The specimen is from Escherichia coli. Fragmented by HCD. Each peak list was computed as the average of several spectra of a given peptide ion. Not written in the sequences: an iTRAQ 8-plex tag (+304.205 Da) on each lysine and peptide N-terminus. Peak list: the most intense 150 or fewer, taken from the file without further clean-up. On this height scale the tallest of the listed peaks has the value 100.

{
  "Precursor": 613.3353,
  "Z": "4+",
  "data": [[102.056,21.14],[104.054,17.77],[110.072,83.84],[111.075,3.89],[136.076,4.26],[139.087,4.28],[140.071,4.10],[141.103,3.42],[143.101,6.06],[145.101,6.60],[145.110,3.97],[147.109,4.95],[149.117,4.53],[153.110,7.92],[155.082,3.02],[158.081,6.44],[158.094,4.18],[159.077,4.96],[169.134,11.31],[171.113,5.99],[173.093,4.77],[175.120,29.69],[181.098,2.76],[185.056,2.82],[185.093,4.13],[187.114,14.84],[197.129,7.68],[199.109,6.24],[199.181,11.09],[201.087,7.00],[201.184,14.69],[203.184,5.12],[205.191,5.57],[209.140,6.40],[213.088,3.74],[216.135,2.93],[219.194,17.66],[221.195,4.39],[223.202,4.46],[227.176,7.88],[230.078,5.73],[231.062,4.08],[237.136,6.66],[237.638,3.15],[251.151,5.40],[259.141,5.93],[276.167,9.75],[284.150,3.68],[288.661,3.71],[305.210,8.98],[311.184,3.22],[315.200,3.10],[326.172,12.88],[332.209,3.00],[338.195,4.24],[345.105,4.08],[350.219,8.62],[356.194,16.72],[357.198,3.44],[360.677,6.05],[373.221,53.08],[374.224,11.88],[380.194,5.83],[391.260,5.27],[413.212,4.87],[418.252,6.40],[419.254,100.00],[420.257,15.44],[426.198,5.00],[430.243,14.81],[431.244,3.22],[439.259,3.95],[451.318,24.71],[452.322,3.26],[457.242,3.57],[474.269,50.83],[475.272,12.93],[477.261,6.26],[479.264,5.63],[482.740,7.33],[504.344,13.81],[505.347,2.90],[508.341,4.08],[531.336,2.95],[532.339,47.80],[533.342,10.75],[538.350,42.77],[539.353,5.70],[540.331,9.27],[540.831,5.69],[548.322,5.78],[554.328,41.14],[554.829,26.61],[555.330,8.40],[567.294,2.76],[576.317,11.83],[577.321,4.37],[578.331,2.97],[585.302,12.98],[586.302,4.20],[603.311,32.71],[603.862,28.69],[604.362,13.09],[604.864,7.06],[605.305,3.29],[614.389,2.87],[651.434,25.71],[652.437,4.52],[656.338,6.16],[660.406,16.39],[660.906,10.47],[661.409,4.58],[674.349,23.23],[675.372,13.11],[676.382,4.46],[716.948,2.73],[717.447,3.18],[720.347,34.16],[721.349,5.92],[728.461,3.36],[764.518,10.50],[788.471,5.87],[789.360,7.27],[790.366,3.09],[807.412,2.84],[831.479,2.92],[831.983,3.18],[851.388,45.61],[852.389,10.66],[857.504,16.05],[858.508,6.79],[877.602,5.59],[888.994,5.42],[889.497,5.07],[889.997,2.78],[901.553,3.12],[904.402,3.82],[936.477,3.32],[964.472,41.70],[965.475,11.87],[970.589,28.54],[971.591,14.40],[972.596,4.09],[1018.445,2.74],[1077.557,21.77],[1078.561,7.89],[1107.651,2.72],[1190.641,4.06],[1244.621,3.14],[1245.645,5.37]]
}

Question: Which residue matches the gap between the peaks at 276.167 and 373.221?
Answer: The interval measures 97.054 and matches proline (P), residue mass 97.053.

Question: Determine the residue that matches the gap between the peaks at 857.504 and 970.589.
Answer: The gap amounts to 113.085; the matching residue is leucine or isoleucine (L/I) at residue mass 113.084.

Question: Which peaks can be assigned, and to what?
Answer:
- y1, 175.120
- y2, 276.167
- y3, 373.221
- y3²⁺, 187.114
- y4, 474.269
- y5, 603.311
- y6, 674.349
- y8, 904.402
- y9, 1018.445
- y11, 1244.621
- b1, 419.254
- b2, 532.339
- b4, 728.461
- b5, 857.504
- b6, 970.589
- b7, 1107.651
- b7²⁺, 554.328
- b8²⁺, 603.862
- b9²⁺, 660.406
- b10²⁺, 716.948
- b12²⁺, 831.479
- b13²⁺, 888.994
- y1-NH3, 158.094
- y2-NH3, 259.141
- y3-NH3, 356.194
- y4-NH3, 457.242
- y5-H2O, 585.302
- y6-H2O, 656.338
- a1, 391.260
- a2, 504.344
- int. PV-CO, 169.134
- int. TP-CO, 171.113
- int. AE-CO, 173.093
- int. TP-H2O, 181.098
- int. PV, 197.129
- int. TP, 199.109
- int. LL-CO, 199.181
- int. AE, 201.087
- int. HV-CO, 209.140
- int. LL, 227.176
- int. ND, 230.078
- int. DD, 231.062
- int. HV, 237.136
- int. LH, 251.151
- int. PVE, 326.172
- int. NDD, 345.105
- int. LHV, 350.219
- int. ELH, 380.194
- int. IPVE, 439.259
- int. VELH, 479.264
- int. PVELH, 576.317
- imm(E), 102.056
- imm(H), 110.072
- cleaved tag, 305.210
- imm(H) M+1, 111.075
- y3-NH3 M+1, 357.198
- y3 M+1, 374.224
- b1 M+1, 420.257
- y4 M+1, 475.272
- a2 M+1, 505.347
- b2 M+1, 533.342
- b7²⁺ M+1, 554.829
- b7²⁺ M+2, 555.330
- int. PVELH M+1, 577.321
- int. PVELH M+2, 578.331
- y5-H2O M+1, 586.302
- b8²⁺ M+1, 604.362
- b8²⁺ M+2, 604.864
- b9²⁺ M+1, 660.906
- b9²⁺ M+2, 661.409
- b10²⁺ M+1, 717.447
- b12²⁺ M+1, 831.983
- b5 M+1, 858.508
- b13²⁺ M+1, 889.497
- b13²⁺ M+2, 889.997
- b6 M+1, 971.591
- b6 M+2, 972.596

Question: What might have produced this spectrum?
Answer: NIPVELHVLLNDDAETPTR, probability 99%

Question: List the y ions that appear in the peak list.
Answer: y1, y2, y3, y4, y5, y6, y8, y9 and y11.

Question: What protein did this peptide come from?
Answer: Glutaredoxin 2 (grxB, P0AC59), residues 23 to 41.

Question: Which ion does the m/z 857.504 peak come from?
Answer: The ion b5 gives the peak at m/z 857.504; it corresponds to the first 5 residues (NIPVE), charge 1+.